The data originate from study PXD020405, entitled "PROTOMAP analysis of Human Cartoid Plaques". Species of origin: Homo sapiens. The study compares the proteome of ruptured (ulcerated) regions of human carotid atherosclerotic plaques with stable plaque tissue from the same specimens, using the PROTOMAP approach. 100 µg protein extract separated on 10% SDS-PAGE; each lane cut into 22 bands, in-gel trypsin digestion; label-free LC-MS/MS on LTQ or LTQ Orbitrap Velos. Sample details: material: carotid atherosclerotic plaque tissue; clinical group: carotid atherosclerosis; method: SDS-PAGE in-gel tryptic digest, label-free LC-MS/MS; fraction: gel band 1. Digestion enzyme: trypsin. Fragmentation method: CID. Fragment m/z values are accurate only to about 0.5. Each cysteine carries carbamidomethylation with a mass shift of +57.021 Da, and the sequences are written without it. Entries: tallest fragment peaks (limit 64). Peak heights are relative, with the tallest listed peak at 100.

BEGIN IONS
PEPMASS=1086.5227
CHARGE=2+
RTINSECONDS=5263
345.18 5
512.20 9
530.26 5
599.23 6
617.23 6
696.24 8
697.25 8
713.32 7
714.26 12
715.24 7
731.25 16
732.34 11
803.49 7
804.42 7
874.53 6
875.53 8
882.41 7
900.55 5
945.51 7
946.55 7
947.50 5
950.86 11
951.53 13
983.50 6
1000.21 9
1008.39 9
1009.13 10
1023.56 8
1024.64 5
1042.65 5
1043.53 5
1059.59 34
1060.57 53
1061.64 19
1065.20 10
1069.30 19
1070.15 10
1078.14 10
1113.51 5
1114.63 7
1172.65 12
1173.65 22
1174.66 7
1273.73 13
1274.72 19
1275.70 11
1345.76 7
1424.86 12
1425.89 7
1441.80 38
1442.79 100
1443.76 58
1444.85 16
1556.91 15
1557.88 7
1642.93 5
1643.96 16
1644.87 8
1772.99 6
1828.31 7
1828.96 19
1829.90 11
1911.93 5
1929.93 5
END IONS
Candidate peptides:
#1 (fo)-EDKESNPATINAATELDTPK, 85%
#2 none of these, 15%
Modifications: formylation on the N-terminus
Theoretical neutral mass: 2171.0230 Da
Precursor mass error: +3.6 ppm
Bond coverage: 12 of 19
Measured neutral mass: 2171.031 Da
Stretches of unproven order: K3-E4, P7-A8, T14-D17, T18-K20
Identified fragments: [(345.18, "y3"), (512.20, "b4-H2O"), (530.26, "b4"), (599.23, "b5-H2O"), (617.23, "b5"), (713.32, "b6-H2O"), (714.26, "b6-NH3"), (715.24, "b6-NH3 isotope"), (731.25, "b6"), (803.49, "y7"), (874.53, "y8"), (882.41, "b8-NH3"), (945.51, "y9"), (950.86, "y18++"), (983.50, "b9-NH3"), (1008.39, "y19++"), (1042.65, "y10-NH3"), (1059.59, "y10"), (1113.51, "b10"), (1172.65, "y11"), (1273.73, "y12"), (1441.80, "y14"), (1642.93, "y16"), (1911.93, "b18-NH3")]